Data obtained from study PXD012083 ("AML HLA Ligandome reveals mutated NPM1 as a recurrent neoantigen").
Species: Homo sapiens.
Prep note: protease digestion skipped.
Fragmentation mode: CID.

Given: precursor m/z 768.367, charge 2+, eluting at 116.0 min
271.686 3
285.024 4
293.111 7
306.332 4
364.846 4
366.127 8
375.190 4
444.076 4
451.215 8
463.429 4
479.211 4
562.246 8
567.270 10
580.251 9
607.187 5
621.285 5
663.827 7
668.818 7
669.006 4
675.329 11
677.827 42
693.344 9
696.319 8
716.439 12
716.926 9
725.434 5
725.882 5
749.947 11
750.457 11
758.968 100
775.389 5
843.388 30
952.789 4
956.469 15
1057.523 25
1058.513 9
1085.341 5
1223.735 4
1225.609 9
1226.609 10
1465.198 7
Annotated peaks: {"567.270": "y4", "696.319": "y5 +E", "843.388": "y6 +F", "956.469": "y7 +I", "1057.523": "y8 +T", "366.127": "b3 +YSD", "479.211": "b4 +I", "580.251": "b5 +T", "693.344": "b6 +I", "1225.609": "b10", "677.827": "b11²⁺ +E", "293.111": "y2-H2O", "562.246": "b5-H2O", "675.329": "b6-H2O", "668.818": "b11-H2O²⁺", "451.215": "a4", "1226.609": "b10 iso1"}
Suggested sequence: YSDITIFEKQEY, probability 99%
Chemical formula: C71H102N14O24; Calculated mass: 1534.7191 Da; Intensity explained: 48%; Bonds covered: 8 of 11; Protein: Dihydropyrimidine dehydrogenase [NADP(+)] (DPYD, Q12882); Precursor neutral mass: 1534.719 Da; Stretches of unproven order: Y1-D3, K9-Q10